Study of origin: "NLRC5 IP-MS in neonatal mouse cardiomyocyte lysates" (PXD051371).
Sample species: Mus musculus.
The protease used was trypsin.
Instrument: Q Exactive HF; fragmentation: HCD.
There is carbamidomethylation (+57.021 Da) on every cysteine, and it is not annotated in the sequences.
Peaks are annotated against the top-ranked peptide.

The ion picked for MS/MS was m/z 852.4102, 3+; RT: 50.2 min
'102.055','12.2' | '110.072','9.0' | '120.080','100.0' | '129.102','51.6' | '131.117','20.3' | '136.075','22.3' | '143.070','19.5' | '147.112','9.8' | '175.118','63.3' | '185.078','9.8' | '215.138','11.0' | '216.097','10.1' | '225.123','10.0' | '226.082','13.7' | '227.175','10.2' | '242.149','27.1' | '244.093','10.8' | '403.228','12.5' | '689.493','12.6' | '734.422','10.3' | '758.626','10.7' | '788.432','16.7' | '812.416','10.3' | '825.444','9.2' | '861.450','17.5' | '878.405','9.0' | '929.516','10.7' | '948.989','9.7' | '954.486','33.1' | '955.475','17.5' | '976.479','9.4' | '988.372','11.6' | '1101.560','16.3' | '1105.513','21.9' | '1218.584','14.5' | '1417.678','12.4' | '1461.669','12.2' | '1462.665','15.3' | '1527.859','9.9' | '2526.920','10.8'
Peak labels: no ion series assigned
Top candidate: unknown
Observed mass: 2554.209 Da